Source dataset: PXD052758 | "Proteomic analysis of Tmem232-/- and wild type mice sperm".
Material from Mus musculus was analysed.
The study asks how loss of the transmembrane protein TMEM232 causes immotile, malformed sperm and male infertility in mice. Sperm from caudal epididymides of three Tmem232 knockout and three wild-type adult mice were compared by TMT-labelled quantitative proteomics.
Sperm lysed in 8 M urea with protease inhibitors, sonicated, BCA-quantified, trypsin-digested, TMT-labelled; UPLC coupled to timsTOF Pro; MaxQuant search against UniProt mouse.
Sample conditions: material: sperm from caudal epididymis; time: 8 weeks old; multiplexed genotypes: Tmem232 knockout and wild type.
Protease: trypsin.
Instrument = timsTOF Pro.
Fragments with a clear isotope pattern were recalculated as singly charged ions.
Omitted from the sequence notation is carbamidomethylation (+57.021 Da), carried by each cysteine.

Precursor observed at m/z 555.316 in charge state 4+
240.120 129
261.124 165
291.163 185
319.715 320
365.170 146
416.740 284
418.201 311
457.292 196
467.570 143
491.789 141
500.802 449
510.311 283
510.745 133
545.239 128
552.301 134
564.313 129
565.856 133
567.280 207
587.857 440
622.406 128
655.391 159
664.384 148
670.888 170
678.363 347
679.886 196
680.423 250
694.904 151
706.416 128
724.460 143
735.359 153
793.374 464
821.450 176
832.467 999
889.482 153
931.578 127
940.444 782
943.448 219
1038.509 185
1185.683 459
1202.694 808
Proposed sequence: RRPILPPTSPSPSPALAFWK - 90%
Formula: C105H164N28O25
Backbone bonds with an ion: 5 of 19
Neutral mass: 2217.235 Da
Residues whose order the peaks leave open: R1-T8, S9-P10, P12-S13, P14-A15, L16-K20
Annotated peaks:
240.120 129 [?]
261.124 165 [?]
291.163 185 [?]
319.715 320 [?]
365.170 146 [?]
416.740 284 [y(7)++]
418.201 311 [?]
457.292 196 [b(8)-H2O++]
467.570 143 [?]
491.789 141 [?]
500.802 449 [b(9)-H2O++]
510.311 283 [?]
510.745 133 [?]
545.239 128 [?]
552.301 134 [y(10)++]
564.313 129 [?]
565.856 133 [?]
567.280 207 [internal PPTSPS]
587.857 440 [?]
622.406 128 [?]
655.391 159 [?]
664.384 148 [y(5)]
670.888 170 [?]
678.363 347 [?]
679.886 196 [?]
680.423 250 [?]
694.904 151 [?]
706.416 128 [?]
724.460 143 [?]
735.359 153 [?]
793.374 464 [?]
821.450 176 [?]
832.467 999 [y(7)]
889.482 153 [?]
931.578 127 [b(8)]
940.444 782 [?]
943.448 219 [?]
1038.509 185 [?]
1185.683 459 [b(11)-NH3]
1202.694 808 [b(11)]